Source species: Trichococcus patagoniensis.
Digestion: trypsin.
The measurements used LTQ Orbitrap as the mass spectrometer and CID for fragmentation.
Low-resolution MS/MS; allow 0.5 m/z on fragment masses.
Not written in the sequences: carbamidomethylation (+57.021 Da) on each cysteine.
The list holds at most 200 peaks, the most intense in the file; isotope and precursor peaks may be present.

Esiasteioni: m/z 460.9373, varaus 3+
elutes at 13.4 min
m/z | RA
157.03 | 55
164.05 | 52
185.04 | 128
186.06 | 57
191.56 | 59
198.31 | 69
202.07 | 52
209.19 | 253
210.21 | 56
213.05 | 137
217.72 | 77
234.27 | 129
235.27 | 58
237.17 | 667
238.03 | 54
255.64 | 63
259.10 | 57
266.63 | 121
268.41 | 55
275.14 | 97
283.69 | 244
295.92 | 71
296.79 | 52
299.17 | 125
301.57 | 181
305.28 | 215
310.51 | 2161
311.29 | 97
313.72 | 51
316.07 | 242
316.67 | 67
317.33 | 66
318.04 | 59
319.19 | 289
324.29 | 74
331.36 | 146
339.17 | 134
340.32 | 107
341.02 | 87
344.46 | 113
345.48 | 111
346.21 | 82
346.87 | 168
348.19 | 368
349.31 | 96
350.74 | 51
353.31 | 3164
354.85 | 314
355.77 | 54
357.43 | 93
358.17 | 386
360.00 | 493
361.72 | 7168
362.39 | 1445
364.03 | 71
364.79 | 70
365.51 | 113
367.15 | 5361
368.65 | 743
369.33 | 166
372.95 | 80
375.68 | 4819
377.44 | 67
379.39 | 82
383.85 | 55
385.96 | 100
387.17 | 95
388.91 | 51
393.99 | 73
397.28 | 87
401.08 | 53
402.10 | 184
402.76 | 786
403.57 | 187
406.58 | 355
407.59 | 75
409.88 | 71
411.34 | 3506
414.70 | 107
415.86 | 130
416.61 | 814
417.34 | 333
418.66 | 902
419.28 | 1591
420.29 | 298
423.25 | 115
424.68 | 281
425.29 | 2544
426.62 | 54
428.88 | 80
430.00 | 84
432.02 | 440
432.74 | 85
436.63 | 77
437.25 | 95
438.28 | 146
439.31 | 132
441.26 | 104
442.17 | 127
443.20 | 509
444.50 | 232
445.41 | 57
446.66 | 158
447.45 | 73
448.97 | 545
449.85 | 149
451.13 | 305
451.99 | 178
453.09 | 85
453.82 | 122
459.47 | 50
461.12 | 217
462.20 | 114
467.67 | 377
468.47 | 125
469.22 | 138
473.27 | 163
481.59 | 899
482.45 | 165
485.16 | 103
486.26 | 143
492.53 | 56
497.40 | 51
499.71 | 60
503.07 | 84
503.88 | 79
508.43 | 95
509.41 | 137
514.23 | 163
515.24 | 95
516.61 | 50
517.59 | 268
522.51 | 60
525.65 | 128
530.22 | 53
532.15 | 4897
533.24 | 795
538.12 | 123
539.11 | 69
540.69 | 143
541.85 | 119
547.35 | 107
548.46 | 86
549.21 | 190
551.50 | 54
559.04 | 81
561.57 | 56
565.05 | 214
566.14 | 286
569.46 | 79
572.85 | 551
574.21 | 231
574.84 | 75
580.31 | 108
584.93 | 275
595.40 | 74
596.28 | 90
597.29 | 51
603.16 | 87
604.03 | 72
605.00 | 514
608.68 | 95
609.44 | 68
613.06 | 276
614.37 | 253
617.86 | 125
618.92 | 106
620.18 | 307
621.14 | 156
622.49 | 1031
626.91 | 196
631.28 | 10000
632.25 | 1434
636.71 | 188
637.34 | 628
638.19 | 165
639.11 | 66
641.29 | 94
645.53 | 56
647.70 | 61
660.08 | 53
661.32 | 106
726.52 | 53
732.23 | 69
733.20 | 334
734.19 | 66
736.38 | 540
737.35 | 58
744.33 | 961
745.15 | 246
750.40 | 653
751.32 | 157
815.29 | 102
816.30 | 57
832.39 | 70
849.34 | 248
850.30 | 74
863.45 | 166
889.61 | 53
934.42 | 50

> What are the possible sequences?
HVKSNAIVLANSK (very strong)

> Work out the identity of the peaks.
209.19,a2
237.17,b2
310.51,b6-18(2+) or b6-17(2+)
319.19,b6(2+)
367.15,b7-18(2+) or b7-17(2+)
375.68,b7(2+)
416.61,b8-18(2+) or b8-17(2+)
419.28,y4
420.29,y4 iso1
425.29,b8(2+)
481.59,b9(2+)
532.15,y5
533.24,y5 iso1
572.85,y11(2+)
622.49,y12(2+)
631.28,y6
632.25,y6 iso1
637.34,b6
638.19,b6 iso1
744.33,y7
745.15,y7 iso1
750.40,b7
751.32,b7 iso1
849.34,b8
850.30,b8 iso1